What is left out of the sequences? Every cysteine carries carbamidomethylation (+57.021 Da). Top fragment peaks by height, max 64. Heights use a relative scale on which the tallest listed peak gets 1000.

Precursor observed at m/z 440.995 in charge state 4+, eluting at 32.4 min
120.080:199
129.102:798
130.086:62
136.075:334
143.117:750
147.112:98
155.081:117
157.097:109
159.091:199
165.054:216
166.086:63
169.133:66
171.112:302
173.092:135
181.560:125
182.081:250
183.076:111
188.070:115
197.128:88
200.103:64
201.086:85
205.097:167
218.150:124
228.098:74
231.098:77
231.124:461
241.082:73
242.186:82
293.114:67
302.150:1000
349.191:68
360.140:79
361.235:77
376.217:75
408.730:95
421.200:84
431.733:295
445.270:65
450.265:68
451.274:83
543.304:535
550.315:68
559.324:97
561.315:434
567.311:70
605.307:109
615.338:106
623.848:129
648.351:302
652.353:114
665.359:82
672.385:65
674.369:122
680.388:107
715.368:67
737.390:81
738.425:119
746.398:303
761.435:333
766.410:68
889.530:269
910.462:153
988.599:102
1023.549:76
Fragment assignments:
129.102 y1-18
143.117 a2
761.435 y7
746.398 y14(2+)
171.112 b2
648.351 y6
889.530 y8
623.848 y11(2+)
218.150 y2
674.369 y12(2+)
615.338 y11-17(2+)
988.599 y9
147.112 y1
559.324 y10(2+)
242.186 a3
665.359 y12-18(2+)
737.390 y14-18(2+)
360.140 int TEE
550.315 y10-18(2+)
349.191 y3
445.270 y8(2+)
130.086 y1-17
Interpretation: AVVGSTEEVKIGNKMAK (prob. 0.99)
Mods: none
Cleavages seen: 12 of 16
From protein: Septin-11 (SEPTIN11, Q9NVA2)
Measured neutral mass: 1759.951 Da
Termini: one end was not made by the enzyme
Stretches of unproven order: A1-V2, G4-S5, G12-K14

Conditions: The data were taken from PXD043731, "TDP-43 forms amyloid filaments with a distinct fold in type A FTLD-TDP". organism=Homo sapiens. Cleavage enzyme: chymotrypsin. Acquired on Orbitrap Eclipse with HCD.